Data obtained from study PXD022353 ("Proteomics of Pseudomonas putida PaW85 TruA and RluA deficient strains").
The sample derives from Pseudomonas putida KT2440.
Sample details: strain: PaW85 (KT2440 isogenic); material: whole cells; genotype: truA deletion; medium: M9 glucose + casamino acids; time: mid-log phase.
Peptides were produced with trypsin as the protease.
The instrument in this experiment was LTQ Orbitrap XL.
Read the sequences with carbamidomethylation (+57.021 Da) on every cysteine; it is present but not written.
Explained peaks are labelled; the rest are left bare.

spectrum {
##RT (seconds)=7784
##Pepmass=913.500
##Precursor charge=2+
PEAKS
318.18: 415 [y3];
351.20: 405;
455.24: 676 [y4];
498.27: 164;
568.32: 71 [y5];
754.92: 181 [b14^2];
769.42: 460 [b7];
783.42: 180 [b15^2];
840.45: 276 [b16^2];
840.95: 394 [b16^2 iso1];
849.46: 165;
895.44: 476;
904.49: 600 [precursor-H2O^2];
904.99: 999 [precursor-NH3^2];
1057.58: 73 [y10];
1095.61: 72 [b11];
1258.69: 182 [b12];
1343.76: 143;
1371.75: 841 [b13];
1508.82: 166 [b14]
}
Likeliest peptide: LVRVEGDVVGAYLHGNK 0.90
Modified residues: none
Elemental formula: C81H132N24O24
Calculated monoisotopic mass: 1824.9846 Da
Explained intensity: 81%
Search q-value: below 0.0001
Source protein: Elongation factor Ts (tsf, Q88MH9)
Order taken from the database: L1-D7, V8-A11